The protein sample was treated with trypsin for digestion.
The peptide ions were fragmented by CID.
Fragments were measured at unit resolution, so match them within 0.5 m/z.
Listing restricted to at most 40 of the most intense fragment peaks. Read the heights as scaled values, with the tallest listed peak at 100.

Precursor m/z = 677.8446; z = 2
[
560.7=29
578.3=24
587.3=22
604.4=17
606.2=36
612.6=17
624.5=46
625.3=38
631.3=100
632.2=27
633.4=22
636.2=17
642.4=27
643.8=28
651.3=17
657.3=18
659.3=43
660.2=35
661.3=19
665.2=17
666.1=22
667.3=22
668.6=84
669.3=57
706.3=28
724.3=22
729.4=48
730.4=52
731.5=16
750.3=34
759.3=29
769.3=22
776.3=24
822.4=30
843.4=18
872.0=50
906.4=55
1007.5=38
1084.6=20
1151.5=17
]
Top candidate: FSLTFQPC(cam)GLGK (99%)
Formula: C62H95N15O17S; Calculated monoisotopic mass: 1353.6751 Da; Share of listed intensity explained: 37%; Cleavages seen: 7 of 11; Measured neutral mass: 1353.675 Da
Identified fragments: 560.7 (y(10)^2); 578.3 (b(5)-18); 604.4 (y(11)^2); 631.3 (y(6)); 632.2 (y(6)+i); 668.6 (p-18^2); 706.3 (b(6)-18); 724.3 (b(6)); 759.3 (y(7)); 906.4 (y(8)); 1007.5 (y(9)); 1151.5 (b(10))